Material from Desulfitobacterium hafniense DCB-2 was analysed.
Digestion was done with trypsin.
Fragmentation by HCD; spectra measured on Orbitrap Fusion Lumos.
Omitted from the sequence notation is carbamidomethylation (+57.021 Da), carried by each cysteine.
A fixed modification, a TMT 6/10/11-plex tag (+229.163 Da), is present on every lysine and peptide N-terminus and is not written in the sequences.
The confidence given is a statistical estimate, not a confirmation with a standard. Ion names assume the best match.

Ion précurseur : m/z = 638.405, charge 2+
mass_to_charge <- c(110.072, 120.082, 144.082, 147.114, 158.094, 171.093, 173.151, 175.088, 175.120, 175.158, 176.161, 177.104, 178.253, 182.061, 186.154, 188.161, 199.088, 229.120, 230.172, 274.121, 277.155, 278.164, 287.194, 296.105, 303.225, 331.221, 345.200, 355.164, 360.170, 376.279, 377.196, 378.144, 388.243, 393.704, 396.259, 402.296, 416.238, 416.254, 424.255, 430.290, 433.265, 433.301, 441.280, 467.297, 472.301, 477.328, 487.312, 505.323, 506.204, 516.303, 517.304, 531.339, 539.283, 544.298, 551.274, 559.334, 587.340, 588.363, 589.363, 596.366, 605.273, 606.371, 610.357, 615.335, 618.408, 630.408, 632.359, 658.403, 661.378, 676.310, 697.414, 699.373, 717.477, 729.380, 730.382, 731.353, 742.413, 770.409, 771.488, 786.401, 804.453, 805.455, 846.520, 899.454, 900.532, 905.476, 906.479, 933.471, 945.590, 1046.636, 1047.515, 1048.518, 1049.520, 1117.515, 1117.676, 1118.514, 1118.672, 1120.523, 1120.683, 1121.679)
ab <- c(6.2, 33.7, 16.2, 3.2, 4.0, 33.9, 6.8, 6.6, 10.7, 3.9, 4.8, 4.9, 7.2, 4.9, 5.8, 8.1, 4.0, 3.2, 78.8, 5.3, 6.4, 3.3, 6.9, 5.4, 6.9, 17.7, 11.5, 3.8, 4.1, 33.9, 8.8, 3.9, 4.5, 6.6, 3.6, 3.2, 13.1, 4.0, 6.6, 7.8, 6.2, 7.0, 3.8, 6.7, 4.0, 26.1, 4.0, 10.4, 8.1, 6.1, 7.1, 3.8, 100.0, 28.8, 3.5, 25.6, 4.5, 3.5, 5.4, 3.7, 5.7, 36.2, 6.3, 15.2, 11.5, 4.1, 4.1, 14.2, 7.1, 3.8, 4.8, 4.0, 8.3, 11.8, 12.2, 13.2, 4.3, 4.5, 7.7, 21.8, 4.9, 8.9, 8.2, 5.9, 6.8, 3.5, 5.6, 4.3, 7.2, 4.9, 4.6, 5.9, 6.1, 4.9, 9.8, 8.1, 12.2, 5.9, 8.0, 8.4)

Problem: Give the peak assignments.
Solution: y1 (376.279), y2 (505.323), y3 (618.408), y4 (717.477), y5 (846.520), y6 (945.590), b1 (331.221), b2 (430.290), b3 (559.334), b4 (658.403), b5 (771.488), b6 (900.532), y2-H2O (487.312), a1 (303.225), a2 (402.296), a3 (531.339), a4 (630.408), tag ion (230.172)

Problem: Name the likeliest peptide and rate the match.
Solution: TVEVLEK 99%

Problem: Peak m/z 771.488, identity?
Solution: Peak at m/z 771.488, assigned b5: the first 5 residues (TVEVL), charge 1+.

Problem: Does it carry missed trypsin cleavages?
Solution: Count: 0.

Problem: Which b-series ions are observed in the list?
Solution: b1, b2, b3, b4, b5 and b6.

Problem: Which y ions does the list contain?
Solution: y1, y2, y3, y4, y5 and y6.